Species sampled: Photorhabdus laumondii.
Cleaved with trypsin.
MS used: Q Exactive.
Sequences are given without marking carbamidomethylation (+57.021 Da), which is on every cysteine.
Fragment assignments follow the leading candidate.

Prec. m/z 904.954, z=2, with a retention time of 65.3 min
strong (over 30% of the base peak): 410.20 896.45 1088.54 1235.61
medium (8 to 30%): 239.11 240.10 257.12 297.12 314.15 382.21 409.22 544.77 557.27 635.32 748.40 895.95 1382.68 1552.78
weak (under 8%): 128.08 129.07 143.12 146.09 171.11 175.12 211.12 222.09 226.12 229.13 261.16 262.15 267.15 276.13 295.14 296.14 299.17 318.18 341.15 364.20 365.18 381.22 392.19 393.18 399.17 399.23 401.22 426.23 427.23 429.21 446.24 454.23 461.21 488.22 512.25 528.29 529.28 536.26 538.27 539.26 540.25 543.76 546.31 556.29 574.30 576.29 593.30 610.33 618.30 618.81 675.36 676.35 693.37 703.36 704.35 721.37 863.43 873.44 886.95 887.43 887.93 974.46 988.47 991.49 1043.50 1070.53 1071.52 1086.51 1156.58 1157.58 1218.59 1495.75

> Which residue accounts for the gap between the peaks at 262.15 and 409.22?
The difference is 147.07, which corresponds to phenylalanine (F), residue mass 147.07.

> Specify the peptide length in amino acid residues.
15 amino acid residues.

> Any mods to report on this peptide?
No.

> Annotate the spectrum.
y1	175.12
y2	262.15
y3	409.22
y4	538.27
y5	635.32
y6	748.40
y7	863.43
y8	991.49
y9	1088.54
y9²⁺	544.77
y10	1235.61
y11	1382.68
y12	1495.75
y13	1552.78
b2	257.12
b3	314.15
b4	427.23
b5	574.30
b6	721.37
y3-NH3	392.19
y8-NH3	974.46
y9-H2O	1070.53
y9-NH3	1071.52
y9-NH3²⁺	536.26
b2-H2O	239.11
b2-NH3	240.10
b3-H2O	296.14
b3-NH3	297.12
b4-NH3	410.20
b5-H2O	556.29
b5-NH3	557.27
b6-H2O	703.36
b9-H2O	1043.50
b10-H2O	1156.58
a2	229.13
a4	399.23
a5	546.31
a6	693.37
precursor-H2O²⁺	895.95
internal-GL-CO	143.12
internal-GL	171.11
internal-PQ	226.12
internal-LF	261.16
internal-FF-CO	267.15
internal-FF	295.14
internal-QGL	299.17
internal-GLF	318.18
internal-PQD	341.15
internal-QGLF	446.24
internal-PQDL	454.23
internal-FPQD	488.22
b6-H2O+i	704.35
precursor-H2O²⁺+i	896.45
b10-H2O+i	1157.58

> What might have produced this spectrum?
QQGLFFPQDLPEFSR
Probability correct: 0.99

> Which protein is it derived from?
Threonine synthase (thrC, A0A6L9JS78), residues 26 to 40.